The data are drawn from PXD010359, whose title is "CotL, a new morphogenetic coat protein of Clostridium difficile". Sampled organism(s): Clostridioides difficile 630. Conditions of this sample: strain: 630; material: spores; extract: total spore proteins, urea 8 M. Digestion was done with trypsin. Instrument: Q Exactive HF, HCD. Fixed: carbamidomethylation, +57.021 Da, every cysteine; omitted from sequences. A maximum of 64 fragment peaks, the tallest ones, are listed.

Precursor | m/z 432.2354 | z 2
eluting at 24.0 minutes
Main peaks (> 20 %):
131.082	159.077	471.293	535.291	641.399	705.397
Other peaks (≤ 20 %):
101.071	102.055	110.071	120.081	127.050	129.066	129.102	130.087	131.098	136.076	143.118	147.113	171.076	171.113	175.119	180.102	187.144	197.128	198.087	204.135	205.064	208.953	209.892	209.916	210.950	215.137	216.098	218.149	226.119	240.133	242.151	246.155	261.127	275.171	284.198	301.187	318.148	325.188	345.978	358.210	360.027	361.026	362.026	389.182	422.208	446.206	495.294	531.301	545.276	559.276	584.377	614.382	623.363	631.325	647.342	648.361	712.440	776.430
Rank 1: SAGIIM[Oxidation]GAK, near certain, 99%
Mods: oxidation on M6 | Share of listed intensity explained: 78% | Cleavages seen: 8 of 8
What each peak is: a2 131.082, y7-CH4SO 641.399, y7 705.397, b2 159.077, y5 535.291, y5-CH4SO 471.293, b3 216.098, int. GI-CO 143.118, y4-CH4SO 358.210, y4 422.208, y1-H2O 129.102, y3 275.171, y1 147.113, y1-NH3 130.087, y6-CH4SO 584.377, y2 218.149, int. GI 171.113, int. IM[Oxidation]G 318.148, int. IM[Oxidation] 261.127, y8-CH4SO 712.440, int. M[Oxidation]G 205.064, int. GII 284.198, int. AG-CO 101.071, int. AG 129.066, y8 776.430, int. AGI 242.151, b3-H2O 198.087